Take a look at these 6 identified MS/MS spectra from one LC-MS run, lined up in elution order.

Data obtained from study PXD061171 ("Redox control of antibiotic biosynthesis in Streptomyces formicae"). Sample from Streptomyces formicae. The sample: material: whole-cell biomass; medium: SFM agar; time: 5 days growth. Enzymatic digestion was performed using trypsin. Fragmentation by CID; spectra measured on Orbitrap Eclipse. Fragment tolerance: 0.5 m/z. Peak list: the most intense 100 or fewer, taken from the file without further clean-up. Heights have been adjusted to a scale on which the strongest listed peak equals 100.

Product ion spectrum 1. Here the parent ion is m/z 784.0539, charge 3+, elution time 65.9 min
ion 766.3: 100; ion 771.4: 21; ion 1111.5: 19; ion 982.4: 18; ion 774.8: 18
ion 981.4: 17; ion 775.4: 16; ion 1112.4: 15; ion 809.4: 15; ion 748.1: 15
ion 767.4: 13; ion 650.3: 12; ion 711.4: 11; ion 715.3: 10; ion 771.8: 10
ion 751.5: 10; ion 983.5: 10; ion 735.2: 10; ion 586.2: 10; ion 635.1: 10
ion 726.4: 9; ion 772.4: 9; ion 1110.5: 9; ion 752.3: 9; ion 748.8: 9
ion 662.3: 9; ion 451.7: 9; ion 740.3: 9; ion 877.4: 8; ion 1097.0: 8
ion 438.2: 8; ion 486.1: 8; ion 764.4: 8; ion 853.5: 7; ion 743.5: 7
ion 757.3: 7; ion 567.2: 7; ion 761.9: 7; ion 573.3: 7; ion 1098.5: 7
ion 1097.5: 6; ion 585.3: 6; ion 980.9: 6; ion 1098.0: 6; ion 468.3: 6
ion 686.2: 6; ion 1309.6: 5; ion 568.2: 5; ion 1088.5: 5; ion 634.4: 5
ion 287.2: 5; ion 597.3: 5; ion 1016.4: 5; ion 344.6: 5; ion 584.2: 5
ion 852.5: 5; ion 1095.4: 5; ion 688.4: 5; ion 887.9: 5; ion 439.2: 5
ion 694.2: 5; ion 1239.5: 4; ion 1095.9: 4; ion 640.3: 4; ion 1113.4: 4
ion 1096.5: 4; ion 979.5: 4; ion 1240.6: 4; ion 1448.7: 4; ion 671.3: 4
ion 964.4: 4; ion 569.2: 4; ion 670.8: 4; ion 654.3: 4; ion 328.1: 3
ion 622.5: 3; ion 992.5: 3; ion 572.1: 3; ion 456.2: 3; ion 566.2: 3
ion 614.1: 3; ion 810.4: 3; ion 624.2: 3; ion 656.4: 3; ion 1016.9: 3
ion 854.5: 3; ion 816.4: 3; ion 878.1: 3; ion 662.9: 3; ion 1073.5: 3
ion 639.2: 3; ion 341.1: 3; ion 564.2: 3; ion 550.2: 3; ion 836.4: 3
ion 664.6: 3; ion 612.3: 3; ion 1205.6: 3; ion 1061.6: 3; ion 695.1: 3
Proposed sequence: (tmtpro)-YEPDLGPEQDVDDLRER
Confidence: 90%
Also possible: none close
Peak labels:
451.7: y7++
468.3: b1+
597.3: b2+
688.4: y5+
715.3: y12++
766.3: b11-NH3++
771.4: y13++
774.8: b11++
809.4: b4+
810.4: b4+ 13C
877.4: y15++
979.5: b6+
1088.5: b16++
1205.6: b8+
1448.7: b10+

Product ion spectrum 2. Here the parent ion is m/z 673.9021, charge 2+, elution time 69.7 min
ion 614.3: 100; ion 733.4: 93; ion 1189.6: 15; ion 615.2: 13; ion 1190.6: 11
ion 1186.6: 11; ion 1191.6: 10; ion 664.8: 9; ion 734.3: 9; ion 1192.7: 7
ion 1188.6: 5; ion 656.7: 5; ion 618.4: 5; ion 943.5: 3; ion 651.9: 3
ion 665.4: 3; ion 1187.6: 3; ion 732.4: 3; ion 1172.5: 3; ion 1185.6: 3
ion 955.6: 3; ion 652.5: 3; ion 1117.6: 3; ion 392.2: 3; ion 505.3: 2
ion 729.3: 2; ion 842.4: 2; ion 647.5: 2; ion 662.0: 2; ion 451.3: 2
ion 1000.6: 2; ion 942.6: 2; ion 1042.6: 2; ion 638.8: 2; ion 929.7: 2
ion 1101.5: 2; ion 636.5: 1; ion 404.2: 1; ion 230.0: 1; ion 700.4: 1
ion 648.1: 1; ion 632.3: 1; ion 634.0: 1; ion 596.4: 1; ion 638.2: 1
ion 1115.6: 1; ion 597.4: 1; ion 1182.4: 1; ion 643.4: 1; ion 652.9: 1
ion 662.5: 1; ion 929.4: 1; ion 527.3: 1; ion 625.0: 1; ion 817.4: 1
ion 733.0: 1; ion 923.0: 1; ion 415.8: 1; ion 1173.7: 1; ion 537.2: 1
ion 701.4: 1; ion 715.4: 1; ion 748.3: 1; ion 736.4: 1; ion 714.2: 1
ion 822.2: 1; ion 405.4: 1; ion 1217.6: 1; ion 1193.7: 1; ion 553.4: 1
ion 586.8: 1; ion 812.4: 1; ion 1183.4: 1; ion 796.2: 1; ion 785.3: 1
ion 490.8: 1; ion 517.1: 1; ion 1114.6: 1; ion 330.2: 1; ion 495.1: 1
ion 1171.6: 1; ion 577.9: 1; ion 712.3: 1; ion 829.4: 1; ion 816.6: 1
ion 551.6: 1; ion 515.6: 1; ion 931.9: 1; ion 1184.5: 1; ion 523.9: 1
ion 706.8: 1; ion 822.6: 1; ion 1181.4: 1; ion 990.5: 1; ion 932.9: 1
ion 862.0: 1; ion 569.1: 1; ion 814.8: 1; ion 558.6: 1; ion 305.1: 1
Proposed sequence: (tmtpro)-SLLDPVATAR
Confidence: 99%
Also possible: none close
Peak labels:
392.2: b1+
505.3: b2+
614.3: y6+
615.2: y6+ 13C
618.4: b3+
664.8: p-H2O++
729.3: y7+
733.4: b4+
734.3: b4+ 13C
842.4: y8+
955.6: y9+
1172.5: b9+
1173.7: b9+ 13C

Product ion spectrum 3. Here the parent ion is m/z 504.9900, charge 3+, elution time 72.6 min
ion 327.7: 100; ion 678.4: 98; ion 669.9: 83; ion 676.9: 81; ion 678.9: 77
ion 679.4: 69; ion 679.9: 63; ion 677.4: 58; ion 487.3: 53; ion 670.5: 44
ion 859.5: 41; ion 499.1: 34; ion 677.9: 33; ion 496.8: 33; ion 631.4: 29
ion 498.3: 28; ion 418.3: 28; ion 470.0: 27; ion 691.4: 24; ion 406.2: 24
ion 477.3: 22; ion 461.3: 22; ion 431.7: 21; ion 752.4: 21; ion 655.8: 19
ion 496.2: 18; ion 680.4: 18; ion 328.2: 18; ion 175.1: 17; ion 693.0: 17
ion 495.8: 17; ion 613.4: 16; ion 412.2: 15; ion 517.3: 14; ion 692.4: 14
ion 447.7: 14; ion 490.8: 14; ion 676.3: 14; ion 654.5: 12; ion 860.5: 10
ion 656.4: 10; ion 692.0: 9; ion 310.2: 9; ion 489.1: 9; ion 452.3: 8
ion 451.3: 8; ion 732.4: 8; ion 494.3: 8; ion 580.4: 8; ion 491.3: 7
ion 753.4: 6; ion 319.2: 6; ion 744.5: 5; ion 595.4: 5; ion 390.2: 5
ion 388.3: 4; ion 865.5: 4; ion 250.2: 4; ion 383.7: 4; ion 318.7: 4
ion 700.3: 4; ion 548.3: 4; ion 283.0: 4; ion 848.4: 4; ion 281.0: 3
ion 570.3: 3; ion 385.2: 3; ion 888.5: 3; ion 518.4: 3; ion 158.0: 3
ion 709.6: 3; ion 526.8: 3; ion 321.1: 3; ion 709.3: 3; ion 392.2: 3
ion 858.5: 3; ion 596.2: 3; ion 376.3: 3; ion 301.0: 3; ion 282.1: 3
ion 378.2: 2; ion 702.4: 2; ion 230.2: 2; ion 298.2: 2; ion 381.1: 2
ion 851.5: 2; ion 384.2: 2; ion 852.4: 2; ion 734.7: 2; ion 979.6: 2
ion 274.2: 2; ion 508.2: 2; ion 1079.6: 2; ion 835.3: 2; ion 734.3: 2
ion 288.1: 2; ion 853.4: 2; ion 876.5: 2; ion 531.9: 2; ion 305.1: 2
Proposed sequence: (tmtpro)-LVNIDRPLLR
Confidence: 99%
Also possible: none close
Peak labels:
175.1: y1+
288.1: y2+
327.7: y5++
385.2: y6++
418.3: b1+
498.3: y4+
517.3: b2+
518.4: b2+ 13C
613.4: b8++ or b3-H2O+
631.4: b3+
654.5: y5+
669.9: b9++
744.5: b4+
752.4: y6-NH3+
753.4: y6-NH3+ 13C
859.5: b5+
860.5: b5+ 13C

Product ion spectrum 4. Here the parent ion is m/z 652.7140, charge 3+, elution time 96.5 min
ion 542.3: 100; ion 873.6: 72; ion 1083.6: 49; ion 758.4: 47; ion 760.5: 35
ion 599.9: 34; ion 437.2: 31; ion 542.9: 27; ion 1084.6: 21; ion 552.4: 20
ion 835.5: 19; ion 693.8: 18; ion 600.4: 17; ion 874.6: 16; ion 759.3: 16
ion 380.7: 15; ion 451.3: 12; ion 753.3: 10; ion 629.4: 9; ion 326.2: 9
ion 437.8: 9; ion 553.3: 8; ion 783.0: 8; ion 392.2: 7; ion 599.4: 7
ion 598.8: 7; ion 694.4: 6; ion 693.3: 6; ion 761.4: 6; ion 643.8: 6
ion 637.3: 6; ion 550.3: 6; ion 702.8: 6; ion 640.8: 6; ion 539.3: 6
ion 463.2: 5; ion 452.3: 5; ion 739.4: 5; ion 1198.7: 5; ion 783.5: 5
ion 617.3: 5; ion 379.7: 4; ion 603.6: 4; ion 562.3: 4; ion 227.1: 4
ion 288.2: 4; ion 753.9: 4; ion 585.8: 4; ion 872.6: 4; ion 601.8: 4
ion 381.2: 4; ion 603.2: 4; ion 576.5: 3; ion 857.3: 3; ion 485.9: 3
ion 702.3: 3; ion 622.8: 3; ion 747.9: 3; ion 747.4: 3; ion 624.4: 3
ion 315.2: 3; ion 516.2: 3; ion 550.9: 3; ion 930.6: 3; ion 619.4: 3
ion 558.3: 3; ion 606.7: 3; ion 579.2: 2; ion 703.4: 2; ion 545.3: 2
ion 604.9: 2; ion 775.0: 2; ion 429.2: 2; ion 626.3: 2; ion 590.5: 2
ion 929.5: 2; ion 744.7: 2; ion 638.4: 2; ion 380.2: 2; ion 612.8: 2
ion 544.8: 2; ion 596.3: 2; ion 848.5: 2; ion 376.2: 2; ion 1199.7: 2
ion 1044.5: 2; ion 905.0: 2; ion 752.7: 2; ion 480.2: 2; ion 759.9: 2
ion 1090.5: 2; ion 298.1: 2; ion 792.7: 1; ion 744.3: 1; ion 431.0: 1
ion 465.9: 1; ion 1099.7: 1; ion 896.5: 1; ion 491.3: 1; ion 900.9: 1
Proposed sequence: (tmtpro)-ALSALLPEVPVVAGC(cam)R
Confidence: 99%
Also possible: none close
Peak labels:
380.7: b5++
392.2: y3+
437.2: b6++
463.2: y4+
542.3: y10++
550.3: b8++
558.3: b3-H2O+
562.3: y5+
576.5: b3+
598.8: y11++
599.9: b9++
629.4: b4-H2O+
758.4: y7+
759.3: y7+ 13C
760.5: b5+
761.4: b5+ 13C
873.6: b6+
874.6: b6+ 13C
1083.6: y10+
1084.6: y10+ 13C
1099.7: b8+
1198.7: b9+
1199.7: b9+ 13C

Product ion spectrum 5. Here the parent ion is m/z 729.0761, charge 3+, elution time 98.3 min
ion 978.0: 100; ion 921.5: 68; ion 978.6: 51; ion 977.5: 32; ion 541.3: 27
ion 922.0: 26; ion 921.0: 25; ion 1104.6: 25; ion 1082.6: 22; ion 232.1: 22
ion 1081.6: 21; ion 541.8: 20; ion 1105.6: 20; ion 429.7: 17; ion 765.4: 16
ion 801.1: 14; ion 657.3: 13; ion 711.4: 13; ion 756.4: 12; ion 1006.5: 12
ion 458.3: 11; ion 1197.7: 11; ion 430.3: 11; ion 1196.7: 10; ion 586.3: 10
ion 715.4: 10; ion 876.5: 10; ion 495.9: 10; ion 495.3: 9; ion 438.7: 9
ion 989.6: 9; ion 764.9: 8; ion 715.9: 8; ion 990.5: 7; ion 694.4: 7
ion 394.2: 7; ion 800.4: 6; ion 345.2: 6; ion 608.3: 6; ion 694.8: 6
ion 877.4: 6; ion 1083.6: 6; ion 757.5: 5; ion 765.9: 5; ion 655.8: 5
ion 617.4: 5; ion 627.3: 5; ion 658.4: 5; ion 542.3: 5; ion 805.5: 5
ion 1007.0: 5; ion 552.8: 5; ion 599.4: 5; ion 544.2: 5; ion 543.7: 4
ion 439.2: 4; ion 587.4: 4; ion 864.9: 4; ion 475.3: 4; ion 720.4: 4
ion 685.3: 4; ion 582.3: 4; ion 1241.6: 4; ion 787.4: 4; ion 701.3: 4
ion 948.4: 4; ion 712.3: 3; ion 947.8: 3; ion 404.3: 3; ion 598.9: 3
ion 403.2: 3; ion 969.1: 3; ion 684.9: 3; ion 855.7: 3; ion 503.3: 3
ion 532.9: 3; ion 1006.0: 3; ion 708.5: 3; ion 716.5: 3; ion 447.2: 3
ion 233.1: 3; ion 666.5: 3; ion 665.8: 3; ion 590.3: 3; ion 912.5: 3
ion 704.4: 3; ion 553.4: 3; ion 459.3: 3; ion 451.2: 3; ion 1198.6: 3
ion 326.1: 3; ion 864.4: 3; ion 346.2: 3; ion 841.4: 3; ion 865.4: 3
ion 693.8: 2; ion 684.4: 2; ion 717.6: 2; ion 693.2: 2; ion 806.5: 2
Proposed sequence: (tmtpro)-VADGGTALDPEVVAQLLGR
Confidence: 99%
Also possible: none close
Peak labels:
232.1: y2+
345.2: y3+
404.3: b1+
458.3: y4+
459.3: y4+ 13C
475.3: b2+
495.3: b8++
541.3: y10++
586.3: y5+
587.4: y5+ 13C
590.3: b3+
598.9: y11++
665.8: b11++
704.4: b5+
715.4: b12++
756.4: y7+
757.5: y7+ 13C
765.4: b13++
787.4: b6-H2O+
800.4: b14++
805.5: b6+
806.5: b6+ 13C
876.5: b7+
877.4: b7+ 13C
921.5: b16++
978.0: b17++
989.6: b8+
1006.5: b18++
1081.6: y10+
1104.6: b9+
1105.6: b9+ 13C
1196.7: y11+

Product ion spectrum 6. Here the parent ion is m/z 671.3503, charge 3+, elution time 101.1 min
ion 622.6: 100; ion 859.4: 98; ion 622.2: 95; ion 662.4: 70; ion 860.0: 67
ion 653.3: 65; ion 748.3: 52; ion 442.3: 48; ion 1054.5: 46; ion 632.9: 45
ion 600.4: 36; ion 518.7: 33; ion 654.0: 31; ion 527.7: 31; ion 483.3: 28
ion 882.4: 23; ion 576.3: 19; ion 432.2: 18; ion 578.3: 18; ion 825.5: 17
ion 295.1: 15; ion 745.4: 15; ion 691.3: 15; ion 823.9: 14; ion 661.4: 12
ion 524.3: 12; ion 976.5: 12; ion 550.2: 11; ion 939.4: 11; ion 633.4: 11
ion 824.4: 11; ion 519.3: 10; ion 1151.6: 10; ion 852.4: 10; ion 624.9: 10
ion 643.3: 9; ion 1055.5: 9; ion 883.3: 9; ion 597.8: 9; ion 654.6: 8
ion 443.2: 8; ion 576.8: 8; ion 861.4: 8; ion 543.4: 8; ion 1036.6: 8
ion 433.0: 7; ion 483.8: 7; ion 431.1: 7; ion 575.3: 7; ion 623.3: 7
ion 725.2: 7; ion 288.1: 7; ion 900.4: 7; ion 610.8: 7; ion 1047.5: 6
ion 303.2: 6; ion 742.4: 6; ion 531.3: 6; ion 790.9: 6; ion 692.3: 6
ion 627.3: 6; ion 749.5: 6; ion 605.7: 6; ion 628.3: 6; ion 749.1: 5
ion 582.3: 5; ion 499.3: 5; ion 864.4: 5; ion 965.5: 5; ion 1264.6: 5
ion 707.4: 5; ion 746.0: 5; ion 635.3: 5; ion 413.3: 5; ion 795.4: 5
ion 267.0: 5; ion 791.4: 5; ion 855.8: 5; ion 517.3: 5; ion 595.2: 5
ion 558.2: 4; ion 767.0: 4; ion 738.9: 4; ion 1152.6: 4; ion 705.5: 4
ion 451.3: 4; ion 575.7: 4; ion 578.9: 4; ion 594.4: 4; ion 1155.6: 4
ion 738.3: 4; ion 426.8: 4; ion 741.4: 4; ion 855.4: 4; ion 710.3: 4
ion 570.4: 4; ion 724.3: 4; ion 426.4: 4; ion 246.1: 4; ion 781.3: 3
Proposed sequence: (tmtpro)-TALDFLADIGC(cam)VEQR
Confidence: 90%
Also possible: none close
Peak labels:
303.2: y2+
432.2: y3+
433.0: y3+ 13C
483.3: b6++
518.7: b7++
524.3: y9++
531.3: y4+
576.3: b8++
632.9: b9++
661.4: b10++
691.3: y5+
692.3: y5+ 13C
705.5: b4+
748.3: y6+
749.1: y6+ 13C
852.4: b5+
861.4: y7+
965.5: b6+
976.5: y8+
1036.6: b7+
1047.5: y9+
1151.6: b8+
1152.6: b8+ 13C
1264.6: b9+